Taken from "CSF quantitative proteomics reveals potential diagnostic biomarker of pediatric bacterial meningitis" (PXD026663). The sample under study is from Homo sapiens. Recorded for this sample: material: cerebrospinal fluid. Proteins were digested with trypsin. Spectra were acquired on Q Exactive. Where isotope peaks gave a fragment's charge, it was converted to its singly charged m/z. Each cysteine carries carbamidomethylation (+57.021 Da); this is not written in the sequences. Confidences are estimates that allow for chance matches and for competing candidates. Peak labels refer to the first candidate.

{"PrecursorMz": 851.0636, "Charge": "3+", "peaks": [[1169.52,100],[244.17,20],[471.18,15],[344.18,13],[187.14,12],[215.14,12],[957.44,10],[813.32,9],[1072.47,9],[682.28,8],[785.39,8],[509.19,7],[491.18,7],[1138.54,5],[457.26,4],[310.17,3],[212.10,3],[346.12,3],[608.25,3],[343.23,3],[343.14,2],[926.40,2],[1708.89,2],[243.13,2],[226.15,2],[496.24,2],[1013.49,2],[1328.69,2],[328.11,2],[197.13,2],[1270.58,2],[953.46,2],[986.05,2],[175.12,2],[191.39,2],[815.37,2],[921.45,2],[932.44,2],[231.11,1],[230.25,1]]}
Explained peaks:
175.12: y1
785.39: y6
957.44: y8
1072.47: y9
1169.52: y10
215.14: b2
344.18: b3
457.26: b4
1138.54: b11
197.13: b2-H2O
187.14: a2
212.10: int(PN)
243.13: int(LE)
343.14: int(PNM)
471.18: int(PGNSD)
Best match: TLEIPGNSDPNMIPDGDFNSYVR (high, 90%)
PTMs: none
Chemical formula: C110H167N29O39S
Theoretical neutral mass: 2550.1697 Da
Mass error: -0.3 ppm
Bond coverage: 9 of 22
Neutral mass: 2550.169 Da
Order not shown by the fragments: T1-L2, P5-N11, M12-I13, G16-D17, F18-V22